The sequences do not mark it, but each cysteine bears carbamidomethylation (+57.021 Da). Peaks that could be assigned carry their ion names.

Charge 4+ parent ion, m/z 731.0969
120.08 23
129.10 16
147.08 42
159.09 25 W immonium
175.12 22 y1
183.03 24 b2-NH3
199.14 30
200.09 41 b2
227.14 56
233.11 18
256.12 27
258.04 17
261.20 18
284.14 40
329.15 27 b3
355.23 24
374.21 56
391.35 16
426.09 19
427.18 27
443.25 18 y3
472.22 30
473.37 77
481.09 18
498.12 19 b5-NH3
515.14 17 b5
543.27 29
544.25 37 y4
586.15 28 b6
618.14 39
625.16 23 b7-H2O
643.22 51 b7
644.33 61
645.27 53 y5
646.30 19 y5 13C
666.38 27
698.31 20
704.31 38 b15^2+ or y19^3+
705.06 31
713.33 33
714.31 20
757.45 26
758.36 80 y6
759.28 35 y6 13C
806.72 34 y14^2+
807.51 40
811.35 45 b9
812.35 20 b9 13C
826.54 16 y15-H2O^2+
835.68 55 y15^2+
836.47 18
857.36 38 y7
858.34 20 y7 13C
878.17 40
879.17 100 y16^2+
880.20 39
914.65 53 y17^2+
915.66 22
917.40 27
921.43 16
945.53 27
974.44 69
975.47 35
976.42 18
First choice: AQEADAGPAPWASGPNAACELVLTTMHR
Certainty: 99%
Mods: only the fixed ones | Molecular formula: C124H193N37O41S2 | Theoretical neutral mass: 2920.3596 Da | Precursor error: -0.4 ppm | Protein match: Rab11 family-interacting protein 5 (Rab11fip5, Q8R361) | Protein's organism: Mus musculus | Neutral mass: 2920.358 Da | Stretches of unproven order: A1-Q2, A4-D5, P8-A9, P10-W11, P15-L21, M26-H27

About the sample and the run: Sample species: Mus musculus. Sample conditions: material: foetal testis; time: embryonic day 16.5; genotype: Spocd1 HA-tagged (Spocd1HA/+); treatment: benzonase; extract: anti-HA immunoprecipitation. Proteins were proteolysed with trypsin. Precursors were fragmented using HCD; instrument: Orbitrap Fusion Lumos. The fragment scans are low resolution (about ±0.5 m/z).